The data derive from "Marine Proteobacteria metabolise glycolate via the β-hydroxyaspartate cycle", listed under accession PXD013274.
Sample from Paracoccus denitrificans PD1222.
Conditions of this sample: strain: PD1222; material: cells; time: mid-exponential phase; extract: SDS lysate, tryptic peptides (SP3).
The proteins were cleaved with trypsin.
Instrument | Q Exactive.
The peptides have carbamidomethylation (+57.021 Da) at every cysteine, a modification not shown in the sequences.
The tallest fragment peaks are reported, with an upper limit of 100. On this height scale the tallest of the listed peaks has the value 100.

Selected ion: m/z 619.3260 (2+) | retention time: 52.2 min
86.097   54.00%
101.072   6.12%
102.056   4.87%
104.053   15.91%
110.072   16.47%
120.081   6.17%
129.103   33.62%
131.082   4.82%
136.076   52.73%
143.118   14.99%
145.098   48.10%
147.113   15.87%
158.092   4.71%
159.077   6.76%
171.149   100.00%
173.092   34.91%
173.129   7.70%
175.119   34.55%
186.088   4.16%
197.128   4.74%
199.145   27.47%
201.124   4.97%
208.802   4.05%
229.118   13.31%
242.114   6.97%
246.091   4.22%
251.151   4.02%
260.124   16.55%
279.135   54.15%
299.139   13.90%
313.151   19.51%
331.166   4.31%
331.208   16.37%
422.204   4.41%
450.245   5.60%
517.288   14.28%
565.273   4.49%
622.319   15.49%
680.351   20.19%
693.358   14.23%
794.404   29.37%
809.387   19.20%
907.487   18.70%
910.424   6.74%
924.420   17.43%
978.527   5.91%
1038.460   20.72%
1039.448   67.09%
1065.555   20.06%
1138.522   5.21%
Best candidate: TASALTASIGSMK (confidence 99%)
Mods: none
Elemental formula: C51H92N14O19S
Calculated monoisotopic mass: 1236.6384 Da
Mass error: -0.8 ppm
Explained intensity: 39%
Backbone bonds with an ion: 8 of 12
Taxon: Paracoccus denitrificans
Precursor neutral mass: 1236.637 Da
Peak annotations:
* 86.097 = L/I immonium
* 145.098 = a(2)
* 173.092 = b(2)
* 129.103 = y(1)-18
* 794.404 = y(8)
* 1065.555 = y(11)
* 313.151 = b(4)-18
* 907.487 = y(9)
* 260.124 = b(3)
* 104.053 = M immonium
* 147.113 = y(1)
* 622.319 = y(6)
* 517.288 = y(5)-18
* 693.358 = y(7)
* 242.114 = b(3)-18
* 978.527 = y(10)
* 422.204 = y(4)
* 331.166 = b(4)